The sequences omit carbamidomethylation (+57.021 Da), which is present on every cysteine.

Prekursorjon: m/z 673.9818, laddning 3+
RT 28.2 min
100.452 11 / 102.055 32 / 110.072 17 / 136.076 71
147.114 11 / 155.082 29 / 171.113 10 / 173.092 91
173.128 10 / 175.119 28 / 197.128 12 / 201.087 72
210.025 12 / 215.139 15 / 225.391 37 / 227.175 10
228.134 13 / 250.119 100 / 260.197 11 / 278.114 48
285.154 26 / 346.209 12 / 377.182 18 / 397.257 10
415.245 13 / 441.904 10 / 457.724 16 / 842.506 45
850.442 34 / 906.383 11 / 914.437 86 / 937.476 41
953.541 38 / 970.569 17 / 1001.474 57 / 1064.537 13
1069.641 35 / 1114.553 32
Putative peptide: AEEGYENLLSPSDM[Oxidation]AHIK
Certainty: good, 90%
Formula: C86H134N22O32S
Explained intensity: 53%
Bond coverage: 7 of 17
Species: Mus musculus
Residues whose order the peaks leave open: A1-E2, E3-L8, P11-A15
Matched peaks:
100.452 11 <none> / 102.055 32 <immonium E> / 110.072 17 <immonium H> / 136.076 71 <immonium Y>
147.114 11 <y1> / 155.082 29 <none> / 171.113 10 <none> / 173.092 91 <a2>
173.128 10 <none> / 175.119 28 <none> / 197.128 12 <none> / 201.087 72 <b2>
210.025 12 <none> / 215.139 15 <none> / 225.391 37 <none> / 227.175 10 <internal-LL>
228.134 13 <internal-NL> / 250.119 100 <none> / 260.197 11 <y2> / 278.114 48 <none>
285.154 26 <none> / 346.209 12 <none> / 377.182 18 <none> / 397.257 10 <y3>
415.245 13 <none> / 441.904 10 <none> / 457.724 16 <y8++> / 842.506 45 <none>
850.442 34 <y8-CH4SO> / 906.383 11 <b8> / 914.437 86 <y8> / 937.476 41 <y9-CH4SO>
953.541 38 <none> / 970.569 17 <none> / 1001.474 57 <y9> / 1064.537 13 <none>
1069.641 35 <none> / 1114.553 32 <y10>

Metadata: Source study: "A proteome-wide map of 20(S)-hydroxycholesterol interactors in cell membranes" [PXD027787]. The sample was taken from Mus musculus. Sample conditions: strain: NIH3T3; material: cell lysate; extract: biotinylated 20(S)-hydroxycholesterol probe pulldown. Enzyme used for proteolysis: trypsin. The peptide ions were fragmented by HCD.